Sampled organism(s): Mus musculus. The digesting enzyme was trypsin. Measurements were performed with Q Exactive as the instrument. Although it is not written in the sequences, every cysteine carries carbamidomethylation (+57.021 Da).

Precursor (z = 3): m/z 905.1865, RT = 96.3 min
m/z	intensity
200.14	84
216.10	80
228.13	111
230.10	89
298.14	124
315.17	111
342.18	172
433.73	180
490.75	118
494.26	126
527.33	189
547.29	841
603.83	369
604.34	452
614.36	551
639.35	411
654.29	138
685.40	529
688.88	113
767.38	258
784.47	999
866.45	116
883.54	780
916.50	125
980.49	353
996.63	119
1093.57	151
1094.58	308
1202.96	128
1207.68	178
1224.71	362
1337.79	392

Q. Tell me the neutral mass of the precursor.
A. In daltons, 2712.538, from (m/z − 1.00728) × 3.

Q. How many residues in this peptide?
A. 26 residues.

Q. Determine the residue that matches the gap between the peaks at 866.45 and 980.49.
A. The step is 114.04; asparagine (N) has residue mass 114.04 and matches it.

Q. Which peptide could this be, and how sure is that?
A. CPPAEVLVNIIAVLNNLVVASPIAAR (prob. 98%)

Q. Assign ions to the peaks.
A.
* 527.33 = y5
* 614.36 = y6
* 685.40 = y7
* 784.47 = y8
* 883.54 = y9
* 1224.71 = y12
* 1337.79 = y13
* 654.29 = b6
* 767.38 = b7
* 866.45 = b8
* 980.49 = b9
* 1093.57 = b10
* 1207.68 = y12-NH3
* 230.10 = a2
* 200.14 = int(NI-CO)
* 228.13 = int(NI)
* 298.14 = int(PAE)
* 342.18 = int(LNN)
* 494.26 = int(PPAEV)